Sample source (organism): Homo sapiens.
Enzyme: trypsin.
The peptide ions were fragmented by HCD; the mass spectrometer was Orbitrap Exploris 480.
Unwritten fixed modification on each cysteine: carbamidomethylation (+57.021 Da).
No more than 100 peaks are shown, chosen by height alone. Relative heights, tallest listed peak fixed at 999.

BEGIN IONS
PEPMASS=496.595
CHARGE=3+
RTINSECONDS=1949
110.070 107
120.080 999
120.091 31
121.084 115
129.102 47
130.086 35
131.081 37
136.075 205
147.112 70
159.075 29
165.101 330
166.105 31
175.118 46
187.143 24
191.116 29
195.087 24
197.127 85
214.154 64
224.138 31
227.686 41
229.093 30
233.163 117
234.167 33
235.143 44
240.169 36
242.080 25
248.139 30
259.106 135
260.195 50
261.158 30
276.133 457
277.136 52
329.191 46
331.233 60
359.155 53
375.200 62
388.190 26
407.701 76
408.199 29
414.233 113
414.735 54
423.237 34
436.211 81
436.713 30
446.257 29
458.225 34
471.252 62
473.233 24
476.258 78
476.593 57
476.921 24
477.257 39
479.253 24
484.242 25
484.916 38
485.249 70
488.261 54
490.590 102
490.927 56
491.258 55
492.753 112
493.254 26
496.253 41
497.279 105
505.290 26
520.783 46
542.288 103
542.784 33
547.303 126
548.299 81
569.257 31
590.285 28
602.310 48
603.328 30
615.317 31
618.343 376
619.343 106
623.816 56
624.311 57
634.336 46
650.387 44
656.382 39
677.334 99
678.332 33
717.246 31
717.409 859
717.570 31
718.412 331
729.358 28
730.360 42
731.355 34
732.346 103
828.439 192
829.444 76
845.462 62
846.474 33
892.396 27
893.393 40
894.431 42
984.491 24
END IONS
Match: QLYVLGHEAMK[+43.0058]R
Assignment confidence: good
Modified residues: carbamylation on K11 | Calculated monoisotopic mass: 1486.7715 Da | Intensity explained: 22% | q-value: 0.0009 | Protein match: Ubiquitin-like modifier-activating enzyme 1 (UBA1, P22314) | Organism: Homo sapiens | Order not shown by the fragments: Q1-L2, A9-K11
Assigned peaks: 175.118 (y1), 548.299 (y4), 677.334 (y5), 407.701 (y6^2), 436.211 (y7^2), 984.491 (y8), 492.753 (y8^2), 542.288 (y9^2), 623.816 (y10^2), 329.191 (y2-NH3), 165.101 (y2-NH3^2), 484.242 (y8-NH3^2), 224.138 (b2-H2O), 388.190 (b3-NH3), 656.382 (b6-H2O), 214.154 (a2), 490.590 (precursor-H2O^3), 110.070 (H immonium), 136.075 (Y immonium), 408.199 (y6^2 iso1), 436.713 (y7^2 iso1), 490.927 (precursor-H2O^3 iso1), 491.258 (precursor-H2O^3 iso2), 493.254 (y8^2 iso1), 678.332 (y5 iso1)